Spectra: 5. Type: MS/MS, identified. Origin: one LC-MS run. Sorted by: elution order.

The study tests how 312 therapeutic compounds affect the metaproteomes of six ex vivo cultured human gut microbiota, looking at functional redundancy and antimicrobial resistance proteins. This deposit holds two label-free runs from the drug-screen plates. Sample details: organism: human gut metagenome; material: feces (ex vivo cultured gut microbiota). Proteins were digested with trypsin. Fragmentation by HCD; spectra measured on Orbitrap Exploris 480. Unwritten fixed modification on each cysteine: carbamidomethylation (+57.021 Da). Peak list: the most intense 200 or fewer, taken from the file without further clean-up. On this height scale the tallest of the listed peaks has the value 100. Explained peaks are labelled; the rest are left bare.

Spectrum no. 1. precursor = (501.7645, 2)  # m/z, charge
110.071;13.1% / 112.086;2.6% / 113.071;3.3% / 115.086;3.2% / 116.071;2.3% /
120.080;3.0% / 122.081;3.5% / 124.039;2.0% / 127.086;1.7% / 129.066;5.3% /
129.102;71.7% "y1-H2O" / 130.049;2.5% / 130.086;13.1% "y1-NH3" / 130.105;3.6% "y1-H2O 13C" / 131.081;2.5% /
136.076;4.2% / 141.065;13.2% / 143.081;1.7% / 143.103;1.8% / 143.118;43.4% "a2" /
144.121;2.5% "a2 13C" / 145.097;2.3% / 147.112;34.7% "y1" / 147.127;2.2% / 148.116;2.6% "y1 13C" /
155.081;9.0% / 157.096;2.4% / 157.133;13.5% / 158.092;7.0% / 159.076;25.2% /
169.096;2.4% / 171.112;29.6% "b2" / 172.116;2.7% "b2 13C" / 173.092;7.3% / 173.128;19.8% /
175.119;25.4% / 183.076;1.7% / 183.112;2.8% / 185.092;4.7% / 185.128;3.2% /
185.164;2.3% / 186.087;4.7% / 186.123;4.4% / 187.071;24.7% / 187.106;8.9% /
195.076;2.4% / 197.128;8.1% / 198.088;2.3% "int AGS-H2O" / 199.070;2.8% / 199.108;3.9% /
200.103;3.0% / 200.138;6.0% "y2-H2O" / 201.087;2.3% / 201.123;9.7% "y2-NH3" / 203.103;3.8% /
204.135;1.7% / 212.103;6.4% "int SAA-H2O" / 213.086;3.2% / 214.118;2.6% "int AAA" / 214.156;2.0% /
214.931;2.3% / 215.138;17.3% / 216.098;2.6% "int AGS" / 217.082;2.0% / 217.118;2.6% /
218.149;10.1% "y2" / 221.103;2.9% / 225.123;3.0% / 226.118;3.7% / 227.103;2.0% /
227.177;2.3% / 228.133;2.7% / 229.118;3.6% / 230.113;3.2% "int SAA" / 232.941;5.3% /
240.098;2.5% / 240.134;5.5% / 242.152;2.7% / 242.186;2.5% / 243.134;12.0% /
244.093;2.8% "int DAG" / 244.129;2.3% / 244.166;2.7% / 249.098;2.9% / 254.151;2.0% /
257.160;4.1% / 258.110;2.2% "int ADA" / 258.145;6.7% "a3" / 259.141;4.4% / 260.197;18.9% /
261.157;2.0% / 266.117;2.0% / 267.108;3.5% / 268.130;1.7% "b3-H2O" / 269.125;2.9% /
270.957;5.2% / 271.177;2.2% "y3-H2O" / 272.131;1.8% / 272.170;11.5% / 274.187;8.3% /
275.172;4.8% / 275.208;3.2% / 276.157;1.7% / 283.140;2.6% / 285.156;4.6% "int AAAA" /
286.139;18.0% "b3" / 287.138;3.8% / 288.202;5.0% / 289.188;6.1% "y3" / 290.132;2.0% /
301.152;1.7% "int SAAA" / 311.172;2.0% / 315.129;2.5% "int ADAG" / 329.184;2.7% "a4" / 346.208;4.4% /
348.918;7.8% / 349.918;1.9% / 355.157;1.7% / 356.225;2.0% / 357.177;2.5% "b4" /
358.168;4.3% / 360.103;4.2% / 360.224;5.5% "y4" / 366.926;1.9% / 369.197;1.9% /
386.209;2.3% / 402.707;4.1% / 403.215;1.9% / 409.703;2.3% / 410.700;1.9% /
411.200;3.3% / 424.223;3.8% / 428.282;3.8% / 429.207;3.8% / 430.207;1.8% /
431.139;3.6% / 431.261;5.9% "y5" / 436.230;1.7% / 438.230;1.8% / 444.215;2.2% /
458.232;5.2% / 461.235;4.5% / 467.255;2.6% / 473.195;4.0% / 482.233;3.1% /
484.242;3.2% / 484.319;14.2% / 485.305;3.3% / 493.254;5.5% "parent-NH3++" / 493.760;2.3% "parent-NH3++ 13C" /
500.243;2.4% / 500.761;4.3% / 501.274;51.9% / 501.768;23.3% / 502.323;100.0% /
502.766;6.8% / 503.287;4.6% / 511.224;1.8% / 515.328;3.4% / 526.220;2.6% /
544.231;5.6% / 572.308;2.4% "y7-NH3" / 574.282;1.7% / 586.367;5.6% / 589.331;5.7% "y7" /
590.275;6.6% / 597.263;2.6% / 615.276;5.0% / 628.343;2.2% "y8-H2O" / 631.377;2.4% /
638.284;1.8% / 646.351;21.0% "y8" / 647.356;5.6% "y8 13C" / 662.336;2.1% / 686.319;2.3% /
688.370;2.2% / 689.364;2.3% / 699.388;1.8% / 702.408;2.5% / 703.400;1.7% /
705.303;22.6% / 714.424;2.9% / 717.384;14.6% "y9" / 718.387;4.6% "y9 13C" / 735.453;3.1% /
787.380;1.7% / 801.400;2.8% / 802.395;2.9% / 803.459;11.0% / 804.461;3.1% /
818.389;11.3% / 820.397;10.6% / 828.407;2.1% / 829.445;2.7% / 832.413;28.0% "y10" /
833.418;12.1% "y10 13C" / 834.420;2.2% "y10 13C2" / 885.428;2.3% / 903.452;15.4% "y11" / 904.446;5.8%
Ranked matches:
1. VADAGSAAAAAK (high, 99%)
Chemical formula: C41H71N13O16
Bond coverage: 10 of 11
Neutral mass: 1001.514 Da

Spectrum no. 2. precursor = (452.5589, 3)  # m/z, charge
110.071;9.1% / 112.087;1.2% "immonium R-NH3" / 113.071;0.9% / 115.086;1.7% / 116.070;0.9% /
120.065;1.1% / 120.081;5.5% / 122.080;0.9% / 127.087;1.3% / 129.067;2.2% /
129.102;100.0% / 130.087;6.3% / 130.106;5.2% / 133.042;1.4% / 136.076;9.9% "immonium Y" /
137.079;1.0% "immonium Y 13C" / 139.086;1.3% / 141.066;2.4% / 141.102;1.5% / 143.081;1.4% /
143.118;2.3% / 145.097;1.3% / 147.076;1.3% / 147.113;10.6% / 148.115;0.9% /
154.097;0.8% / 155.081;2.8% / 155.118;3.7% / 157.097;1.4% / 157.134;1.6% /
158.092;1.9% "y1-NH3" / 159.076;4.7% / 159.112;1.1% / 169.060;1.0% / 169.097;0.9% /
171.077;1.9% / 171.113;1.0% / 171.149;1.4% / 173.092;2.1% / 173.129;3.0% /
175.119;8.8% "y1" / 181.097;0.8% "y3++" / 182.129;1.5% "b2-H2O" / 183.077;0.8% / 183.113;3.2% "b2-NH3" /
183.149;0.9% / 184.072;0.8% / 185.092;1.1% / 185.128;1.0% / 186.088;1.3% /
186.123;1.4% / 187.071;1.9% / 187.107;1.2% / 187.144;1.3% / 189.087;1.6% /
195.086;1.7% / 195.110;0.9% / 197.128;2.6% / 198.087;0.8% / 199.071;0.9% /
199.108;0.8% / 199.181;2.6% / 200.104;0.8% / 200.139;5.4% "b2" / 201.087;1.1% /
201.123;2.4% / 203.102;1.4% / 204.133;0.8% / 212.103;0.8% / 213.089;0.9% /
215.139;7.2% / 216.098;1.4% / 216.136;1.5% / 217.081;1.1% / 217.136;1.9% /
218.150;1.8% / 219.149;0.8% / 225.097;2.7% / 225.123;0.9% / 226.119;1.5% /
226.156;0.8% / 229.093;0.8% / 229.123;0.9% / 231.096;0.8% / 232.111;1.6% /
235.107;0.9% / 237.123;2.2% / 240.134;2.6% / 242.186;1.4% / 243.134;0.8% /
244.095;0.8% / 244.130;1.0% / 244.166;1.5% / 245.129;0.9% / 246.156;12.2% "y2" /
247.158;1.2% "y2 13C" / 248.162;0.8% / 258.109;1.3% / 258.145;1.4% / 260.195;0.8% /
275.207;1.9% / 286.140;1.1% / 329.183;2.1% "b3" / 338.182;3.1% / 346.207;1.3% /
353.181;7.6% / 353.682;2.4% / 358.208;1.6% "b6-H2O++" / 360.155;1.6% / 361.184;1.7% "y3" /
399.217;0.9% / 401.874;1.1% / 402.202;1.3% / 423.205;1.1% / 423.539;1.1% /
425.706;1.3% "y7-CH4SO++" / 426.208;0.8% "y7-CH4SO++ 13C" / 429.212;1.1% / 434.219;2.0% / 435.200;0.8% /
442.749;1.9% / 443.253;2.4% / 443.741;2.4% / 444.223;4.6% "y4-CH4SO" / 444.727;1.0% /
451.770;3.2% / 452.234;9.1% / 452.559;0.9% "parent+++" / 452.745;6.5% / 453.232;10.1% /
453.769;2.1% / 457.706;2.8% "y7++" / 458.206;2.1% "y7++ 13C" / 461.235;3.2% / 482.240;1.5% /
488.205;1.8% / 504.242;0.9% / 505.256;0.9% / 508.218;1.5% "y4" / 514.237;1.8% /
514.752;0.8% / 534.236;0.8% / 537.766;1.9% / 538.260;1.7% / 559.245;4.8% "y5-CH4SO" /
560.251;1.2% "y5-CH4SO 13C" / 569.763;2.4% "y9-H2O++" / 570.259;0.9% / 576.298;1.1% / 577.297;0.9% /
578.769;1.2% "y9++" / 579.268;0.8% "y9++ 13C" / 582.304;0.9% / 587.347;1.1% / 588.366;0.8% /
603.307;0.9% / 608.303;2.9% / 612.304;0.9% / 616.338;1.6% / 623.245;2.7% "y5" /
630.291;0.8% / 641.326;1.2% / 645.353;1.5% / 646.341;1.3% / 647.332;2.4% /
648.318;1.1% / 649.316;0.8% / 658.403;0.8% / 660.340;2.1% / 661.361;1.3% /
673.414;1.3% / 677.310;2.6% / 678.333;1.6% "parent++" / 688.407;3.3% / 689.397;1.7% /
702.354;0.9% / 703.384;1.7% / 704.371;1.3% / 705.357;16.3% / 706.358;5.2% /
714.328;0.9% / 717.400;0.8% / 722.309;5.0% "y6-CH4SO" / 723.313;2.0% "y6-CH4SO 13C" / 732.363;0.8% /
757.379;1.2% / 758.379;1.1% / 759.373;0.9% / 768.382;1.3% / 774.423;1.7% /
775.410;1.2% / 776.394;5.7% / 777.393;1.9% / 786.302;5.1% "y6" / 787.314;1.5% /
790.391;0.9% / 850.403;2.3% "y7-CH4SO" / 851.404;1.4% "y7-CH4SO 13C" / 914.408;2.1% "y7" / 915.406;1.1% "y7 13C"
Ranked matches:
1. AKEIKYDM(+15.99)DAR (high, 99%)
Chemical formula: C57H94N16O20S
Bond coverage: 9 of 10
Neutral mass: 1354.655 Da

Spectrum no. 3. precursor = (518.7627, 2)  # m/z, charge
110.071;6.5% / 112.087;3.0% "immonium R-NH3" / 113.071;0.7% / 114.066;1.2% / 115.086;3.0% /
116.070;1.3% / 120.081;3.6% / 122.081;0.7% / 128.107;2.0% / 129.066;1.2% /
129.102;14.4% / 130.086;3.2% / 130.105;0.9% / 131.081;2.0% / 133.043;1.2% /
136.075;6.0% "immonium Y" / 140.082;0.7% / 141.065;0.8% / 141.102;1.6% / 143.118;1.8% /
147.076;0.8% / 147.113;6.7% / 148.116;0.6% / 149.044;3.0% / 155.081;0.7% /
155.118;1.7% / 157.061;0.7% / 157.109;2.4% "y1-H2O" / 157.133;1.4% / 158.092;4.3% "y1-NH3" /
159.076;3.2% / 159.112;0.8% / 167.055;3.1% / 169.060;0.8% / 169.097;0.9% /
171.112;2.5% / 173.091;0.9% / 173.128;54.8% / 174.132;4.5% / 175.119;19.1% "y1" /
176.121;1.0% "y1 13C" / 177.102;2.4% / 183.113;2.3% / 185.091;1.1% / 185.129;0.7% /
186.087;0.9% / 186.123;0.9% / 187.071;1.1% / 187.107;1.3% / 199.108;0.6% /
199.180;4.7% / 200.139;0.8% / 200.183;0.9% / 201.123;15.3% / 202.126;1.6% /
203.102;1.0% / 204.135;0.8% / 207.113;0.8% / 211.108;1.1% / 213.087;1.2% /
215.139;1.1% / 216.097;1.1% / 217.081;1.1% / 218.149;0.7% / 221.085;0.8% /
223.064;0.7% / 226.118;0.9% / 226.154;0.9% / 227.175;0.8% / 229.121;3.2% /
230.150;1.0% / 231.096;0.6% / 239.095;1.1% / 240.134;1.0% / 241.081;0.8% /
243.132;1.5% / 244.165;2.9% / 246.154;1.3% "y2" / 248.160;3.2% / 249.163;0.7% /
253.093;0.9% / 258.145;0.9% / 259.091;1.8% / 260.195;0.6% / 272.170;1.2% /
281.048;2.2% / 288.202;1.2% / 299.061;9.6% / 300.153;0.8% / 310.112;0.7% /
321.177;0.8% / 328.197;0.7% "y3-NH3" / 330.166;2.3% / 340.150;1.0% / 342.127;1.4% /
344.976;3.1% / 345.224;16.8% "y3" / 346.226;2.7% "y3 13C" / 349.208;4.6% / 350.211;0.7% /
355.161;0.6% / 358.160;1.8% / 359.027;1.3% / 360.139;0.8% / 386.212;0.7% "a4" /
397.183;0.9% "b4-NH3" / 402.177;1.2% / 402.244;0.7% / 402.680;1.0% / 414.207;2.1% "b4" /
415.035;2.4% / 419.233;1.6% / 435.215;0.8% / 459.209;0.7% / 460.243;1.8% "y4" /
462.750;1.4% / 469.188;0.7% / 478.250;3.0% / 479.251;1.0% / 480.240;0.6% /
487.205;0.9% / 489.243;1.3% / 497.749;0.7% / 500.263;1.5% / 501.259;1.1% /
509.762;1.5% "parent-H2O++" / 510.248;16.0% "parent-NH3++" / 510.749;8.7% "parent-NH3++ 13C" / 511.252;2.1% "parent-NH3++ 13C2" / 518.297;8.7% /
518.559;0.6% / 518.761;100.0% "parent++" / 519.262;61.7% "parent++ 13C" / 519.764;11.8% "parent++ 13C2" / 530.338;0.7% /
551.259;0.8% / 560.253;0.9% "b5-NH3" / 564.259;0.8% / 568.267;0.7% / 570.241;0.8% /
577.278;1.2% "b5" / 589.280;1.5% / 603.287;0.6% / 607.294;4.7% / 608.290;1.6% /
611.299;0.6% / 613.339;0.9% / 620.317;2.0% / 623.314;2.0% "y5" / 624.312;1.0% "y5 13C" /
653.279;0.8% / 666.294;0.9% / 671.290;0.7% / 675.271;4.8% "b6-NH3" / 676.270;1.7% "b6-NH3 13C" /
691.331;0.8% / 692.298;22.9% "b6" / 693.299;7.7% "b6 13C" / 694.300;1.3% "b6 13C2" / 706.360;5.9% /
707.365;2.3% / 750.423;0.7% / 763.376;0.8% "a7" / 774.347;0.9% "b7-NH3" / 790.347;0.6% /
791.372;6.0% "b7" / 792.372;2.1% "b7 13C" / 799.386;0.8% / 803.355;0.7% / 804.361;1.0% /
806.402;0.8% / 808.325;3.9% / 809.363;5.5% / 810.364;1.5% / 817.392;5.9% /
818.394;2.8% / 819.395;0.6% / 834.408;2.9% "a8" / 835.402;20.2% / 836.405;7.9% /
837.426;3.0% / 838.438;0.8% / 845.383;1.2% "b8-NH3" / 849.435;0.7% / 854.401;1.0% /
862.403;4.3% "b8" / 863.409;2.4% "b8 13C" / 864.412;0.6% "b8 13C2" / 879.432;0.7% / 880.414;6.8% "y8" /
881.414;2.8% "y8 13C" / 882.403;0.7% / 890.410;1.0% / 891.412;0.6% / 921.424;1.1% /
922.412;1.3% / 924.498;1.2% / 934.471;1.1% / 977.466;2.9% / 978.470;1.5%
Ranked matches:
1. RAGEYDVAR (high, 98%)
Chemical formula: C43H69N15O15
Bond coverage: 6 of 8
Neutral mass: 1035.511 Da
Probably mixed in: TVEVEETTK, 2+, precursor 518.26. Ions: y1 147.113 | b2 201.123 | y2 248.160 | b3 330.166 | y3 349.208 | y4 478.250 | y5 607.294 | y6 706.360 | y7 835.402 | y8 934.471

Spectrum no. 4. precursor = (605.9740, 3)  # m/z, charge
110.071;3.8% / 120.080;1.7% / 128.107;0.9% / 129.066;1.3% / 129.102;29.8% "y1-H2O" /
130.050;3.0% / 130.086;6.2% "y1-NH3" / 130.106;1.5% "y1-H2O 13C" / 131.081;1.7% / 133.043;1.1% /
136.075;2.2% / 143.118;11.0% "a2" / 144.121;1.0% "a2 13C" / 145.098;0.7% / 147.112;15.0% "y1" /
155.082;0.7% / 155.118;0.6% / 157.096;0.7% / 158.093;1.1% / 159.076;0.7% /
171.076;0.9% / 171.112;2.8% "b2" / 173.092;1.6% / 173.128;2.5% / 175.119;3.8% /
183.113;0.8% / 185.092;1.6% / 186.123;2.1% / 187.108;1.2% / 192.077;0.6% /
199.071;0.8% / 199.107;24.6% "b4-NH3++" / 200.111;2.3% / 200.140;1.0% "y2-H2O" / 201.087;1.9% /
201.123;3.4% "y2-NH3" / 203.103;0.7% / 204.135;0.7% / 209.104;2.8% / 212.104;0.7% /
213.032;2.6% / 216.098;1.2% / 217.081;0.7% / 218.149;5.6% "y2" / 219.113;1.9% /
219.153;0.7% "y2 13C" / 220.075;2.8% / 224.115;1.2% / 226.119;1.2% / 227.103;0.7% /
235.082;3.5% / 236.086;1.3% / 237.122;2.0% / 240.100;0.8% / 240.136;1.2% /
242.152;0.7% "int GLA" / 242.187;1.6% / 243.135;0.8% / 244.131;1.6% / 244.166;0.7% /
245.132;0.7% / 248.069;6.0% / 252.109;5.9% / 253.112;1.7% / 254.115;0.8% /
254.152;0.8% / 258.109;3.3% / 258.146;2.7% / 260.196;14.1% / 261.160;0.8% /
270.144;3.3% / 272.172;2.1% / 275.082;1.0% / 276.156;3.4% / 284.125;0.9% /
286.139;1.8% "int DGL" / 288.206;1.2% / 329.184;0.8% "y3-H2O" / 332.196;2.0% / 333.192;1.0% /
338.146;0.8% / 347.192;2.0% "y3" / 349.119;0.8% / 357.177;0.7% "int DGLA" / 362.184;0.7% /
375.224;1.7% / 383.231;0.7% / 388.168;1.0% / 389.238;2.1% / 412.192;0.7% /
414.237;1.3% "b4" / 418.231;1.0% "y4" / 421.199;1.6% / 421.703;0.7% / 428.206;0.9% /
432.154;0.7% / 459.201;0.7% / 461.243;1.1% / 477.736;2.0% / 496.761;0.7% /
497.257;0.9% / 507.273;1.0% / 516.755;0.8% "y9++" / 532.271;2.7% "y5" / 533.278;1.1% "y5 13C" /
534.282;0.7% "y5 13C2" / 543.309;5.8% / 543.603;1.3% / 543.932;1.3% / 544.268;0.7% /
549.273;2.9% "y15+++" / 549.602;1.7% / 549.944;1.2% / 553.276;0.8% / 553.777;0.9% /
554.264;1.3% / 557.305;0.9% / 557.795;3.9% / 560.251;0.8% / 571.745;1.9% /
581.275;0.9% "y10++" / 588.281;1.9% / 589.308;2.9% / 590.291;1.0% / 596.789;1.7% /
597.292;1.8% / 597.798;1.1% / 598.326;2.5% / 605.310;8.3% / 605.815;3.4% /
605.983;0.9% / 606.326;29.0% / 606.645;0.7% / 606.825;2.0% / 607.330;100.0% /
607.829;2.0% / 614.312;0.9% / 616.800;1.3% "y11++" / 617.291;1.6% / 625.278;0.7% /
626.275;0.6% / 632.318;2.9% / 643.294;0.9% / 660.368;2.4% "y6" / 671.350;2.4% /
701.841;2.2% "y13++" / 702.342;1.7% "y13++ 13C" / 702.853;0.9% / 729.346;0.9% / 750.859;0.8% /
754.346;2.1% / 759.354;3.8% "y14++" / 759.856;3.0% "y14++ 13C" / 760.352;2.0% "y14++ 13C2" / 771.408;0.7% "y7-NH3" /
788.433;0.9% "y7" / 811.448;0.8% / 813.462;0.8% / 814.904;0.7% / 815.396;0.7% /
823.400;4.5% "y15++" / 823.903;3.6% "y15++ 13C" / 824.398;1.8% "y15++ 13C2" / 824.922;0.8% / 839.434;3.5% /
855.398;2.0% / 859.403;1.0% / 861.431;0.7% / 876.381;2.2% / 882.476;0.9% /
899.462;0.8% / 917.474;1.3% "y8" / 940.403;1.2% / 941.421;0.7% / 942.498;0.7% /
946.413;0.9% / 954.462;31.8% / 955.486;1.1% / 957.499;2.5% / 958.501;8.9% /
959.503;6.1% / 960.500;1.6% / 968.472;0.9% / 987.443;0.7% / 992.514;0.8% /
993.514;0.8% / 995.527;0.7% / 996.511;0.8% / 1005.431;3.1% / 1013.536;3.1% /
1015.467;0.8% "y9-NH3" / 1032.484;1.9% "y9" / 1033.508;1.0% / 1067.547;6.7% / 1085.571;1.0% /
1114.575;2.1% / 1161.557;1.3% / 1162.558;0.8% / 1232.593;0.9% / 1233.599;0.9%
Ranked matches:
1. AVKDGLAEDEQKNAEAK (high, 99%)
Chemical formula: C75H126N22O30
Bond coverage: 14 of 16
Neutral mass: 1814.900 Da

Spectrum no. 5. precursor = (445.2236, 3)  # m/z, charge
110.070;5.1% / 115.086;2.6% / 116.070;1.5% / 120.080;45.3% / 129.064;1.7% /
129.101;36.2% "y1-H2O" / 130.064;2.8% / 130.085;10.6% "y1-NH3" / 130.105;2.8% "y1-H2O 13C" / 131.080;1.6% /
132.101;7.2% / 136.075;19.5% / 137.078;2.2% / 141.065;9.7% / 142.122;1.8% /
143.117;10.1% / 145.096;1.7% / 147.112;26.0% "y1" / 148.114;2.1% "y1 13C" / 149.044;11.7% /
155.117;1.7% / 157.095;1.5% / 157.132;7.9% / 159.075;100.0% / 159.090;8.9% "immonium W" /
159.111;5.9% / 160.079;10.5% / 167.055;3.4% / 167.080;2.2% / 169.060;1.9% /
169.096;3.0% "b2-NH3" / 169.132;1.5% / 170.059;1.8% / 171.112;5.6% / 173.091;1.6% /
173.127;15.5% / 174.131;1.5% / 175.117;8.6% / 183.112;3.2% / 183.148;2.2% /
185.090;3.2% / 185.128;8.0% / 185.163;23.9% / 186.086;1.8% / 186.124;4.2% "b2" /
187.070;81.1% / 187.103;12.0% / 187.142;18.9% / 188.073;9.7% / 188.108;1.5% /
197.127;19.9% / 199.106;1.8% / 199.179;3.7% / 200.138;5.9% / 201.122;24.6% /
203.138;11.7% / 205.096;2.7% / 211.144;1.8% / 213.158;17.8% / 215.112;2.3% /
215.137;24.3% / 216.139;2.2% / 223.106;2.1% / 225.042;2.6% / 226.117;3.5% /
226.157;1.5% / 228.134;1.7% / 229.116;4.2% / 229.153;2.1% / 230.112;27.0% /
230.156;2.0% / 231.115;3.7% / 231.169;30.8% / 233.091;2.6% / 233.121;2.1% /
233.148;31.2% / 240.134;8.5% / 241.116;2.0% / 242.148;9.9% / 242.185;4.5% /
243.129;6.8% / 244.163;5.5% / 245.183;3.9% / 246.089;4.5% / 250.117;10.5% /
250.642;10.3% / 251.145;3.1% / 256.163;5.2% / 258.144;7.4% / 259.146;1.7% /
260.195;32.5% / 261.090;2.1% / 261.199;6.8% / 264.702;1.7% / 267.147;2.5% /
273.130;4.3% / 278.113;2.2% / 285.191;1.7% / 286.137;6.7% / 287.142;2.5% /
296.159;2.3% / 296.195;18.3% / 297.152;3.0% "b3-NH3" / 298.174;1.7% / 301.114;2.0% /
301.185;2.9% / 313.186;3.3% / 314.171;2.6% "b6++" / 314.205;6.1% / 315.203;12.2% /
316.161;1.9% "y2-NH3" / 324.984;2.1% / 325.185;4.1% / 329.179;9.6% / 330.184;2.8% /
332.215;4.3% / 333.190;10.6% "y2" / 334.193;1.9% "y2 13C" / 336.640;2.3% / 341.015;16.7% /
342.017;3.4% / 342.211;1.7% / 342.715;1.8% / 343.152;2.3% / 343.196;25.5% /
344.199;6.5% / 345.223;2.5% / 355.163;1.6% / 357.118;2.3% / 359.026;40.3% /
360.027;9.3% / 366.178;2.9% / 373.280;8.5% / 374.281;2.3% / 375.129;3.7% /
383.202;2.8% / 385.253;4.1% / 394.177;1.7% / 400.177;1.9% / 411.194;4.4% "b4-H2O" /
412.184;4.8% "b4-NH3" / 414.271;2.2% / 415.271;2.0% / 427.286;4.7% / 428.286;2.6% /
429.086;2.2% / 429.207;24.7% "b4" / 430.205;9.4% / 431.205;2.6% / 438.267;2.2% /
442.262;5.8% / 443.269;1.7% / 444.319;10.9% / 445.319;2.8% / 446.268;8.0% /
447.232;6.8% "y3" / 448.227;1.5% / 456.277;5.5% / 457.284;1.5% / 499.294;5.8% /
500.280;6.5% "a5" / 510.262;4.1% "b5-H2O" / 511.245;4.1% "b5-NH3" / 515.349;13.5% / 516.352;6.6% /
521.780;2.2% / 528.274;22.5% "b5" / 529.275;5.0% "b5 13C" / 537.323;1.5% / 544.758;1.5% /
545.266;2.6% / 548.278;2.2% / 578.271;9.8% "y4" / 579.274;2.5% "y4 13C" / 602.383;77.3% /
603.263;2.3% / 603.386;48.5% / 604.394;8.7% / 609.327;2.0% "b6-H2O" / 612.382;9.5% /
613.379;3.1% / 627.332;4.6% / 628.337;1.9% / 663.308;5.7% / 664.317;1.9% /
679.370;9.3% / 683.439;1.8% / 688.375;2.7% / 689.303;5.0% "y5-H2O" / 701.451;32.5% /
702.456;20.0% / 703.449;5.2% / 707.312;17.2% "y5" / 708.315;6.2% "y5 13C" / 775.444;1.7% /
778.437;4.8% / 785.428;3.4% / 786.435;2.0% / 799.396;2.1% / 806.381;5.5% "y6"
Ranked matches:
1. KGQDVVEMNWK (fairly high, 90%)
Chemical formula: C58H92N16O18S
Bond coverage: 8 of 10
Neutral mass: 1332.649 Da